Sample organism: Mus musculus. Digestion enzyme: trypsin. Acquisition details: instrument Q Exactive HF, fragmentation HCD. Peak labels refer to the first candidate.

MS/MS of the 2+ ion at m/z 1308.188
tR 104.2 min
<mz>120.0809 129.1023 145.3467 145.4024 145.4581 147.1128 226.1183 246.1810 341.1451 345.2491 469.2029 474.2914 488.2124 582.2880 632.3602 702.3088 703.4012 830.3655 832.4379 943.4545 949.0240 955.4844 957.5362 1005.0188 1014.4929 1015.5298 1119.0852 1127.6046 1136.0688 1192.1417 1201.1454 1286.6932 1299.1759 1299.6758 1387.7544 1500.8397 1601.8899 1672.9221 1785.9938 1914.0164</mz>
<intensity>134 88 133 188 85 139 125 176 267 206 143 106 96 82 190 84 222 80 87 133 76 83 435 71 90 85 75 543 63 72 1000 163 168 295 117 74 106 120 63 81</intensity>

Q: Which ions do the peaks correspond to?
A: 1201.15 -> y22^2+ | 1127.60 -> y21^2+ | 957.54 -> y18^2+ | 1299.68 -> precursor-NH3^2+ | 341.15 -> PQD internal | 703.40 -> y7 | 345.25 -> y3 | 632.36 -> y6 | 246.18 -> y2 | 1299.18 -> precursor-H2O^2+ | 1286.69 -> y12 | 469.20 -> PQDQ internal | 147.11 -> y1 | 120.08 -> F immonium | 943.45 -> b8 | 226.12 -> PQ internal | 1672.92 -> y16 | 1387.75 -> y13 | 474.29 -> y4 | 1601.89 -> y15 | 488.21 -> DFPQ internal | 1014.49 -> b9 | 129.10 -> y1-H2O | 832.44 -> y8 | 702.31 -> b6 | 582.29 -> PQDQL internal | 830.37 -> b7 | 949.02 -> y18-NH3^2+ | 1119.09 -> y21-NH3^2+ | 1500.84 -> y14 | 1192.14 -> y22-H2O^2+ | 1136.07 -> b21^2+ | 1785.99 -> y17

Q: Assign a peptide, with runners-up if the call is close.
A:
1) VDFPQDQLATLTGRIQEAGTEVVK - 0.99